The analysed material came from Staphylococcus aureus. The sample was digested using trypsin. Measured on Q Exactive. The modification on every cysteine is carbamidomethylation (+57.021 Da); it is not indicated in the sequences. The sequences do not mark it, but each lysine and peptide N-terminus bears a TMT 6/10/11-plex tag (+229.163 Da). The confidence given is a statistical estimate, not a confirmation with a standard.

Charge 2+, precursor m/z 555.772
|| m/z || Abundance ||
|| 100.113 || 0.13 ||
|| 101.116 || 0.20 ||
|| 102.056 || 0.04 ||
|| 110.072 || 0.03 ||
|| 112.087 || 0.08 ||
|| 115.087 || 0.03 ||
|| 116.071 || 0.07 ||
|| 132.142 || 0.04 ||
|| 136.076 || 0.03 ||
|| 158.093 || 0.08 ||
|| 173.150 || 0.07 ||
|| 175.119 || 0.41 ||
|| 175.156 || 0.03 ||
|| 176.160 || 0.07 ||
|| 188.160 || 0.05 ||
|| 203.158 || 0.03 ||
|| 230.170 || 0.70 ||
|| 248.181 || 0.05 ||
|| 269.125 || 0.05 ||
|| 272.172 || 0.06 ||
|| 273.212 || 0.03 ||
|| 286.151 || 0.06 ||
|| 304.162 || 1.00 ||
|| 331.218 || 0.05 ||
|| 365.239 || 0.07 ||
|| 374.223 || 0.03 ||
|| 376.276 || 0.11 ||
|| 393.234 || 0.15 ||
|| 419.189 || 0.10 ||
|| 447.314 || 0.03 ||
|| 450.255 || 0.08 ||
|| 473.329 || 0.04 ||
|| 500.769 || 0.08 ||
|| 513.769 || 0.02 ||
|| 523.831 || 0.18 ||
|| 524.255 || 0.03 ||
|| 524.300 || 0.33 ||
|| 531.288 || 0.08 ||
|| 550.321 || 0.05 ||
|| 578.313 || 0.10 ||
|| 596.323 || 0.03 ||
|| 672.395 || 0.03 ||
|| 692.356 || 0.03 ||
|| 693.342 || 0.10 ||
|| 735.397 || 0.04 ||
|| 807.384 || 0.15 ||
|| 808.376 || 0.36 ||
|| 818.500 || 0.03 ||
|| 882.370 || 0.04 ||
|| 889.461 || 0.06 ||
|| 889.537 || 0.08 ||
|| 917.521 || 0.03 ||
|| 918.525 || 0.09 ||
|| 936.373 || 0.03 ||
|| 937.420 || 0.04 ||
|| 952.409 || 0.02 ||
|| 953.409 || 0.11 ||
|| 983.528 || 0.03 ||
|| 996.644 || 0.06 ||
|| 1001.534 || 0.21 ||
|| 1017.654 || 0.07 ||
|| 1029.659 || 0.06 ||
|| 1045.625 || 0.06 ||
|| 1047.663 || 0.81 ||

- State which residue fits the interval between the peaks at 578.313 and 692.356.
  A difference of 114.043 is observed; it matches asparagine (N), residue mass 114.043.

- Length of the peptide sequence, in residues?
  7 residues long.

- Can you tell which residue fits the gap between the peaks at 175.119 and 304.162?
  gap=129.043; residue=glutamate (E); residue mass=129.043

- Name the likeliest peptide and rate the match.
    YGQNDER	high

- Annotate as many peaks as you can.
  102.056 [immonium E] | 112.087 [immonium R-17] | 136.076 [immonium Y] | 158.093 [y1-17] | 175.119 [y1] | 230.170 [intact tag] | 286.151 [y2-18] | 304.162 [y2] | 365.239 [a1] | 393.234 [b1] | 419.189 [y3] | 450.255 [b2] | 550.321 [a3] | 578.313 [b3] | 692.356 [b4] | 807.384 [b5]

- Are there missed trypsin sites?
  Zero missed sites.

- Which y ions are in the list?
  y1, y2 and y3.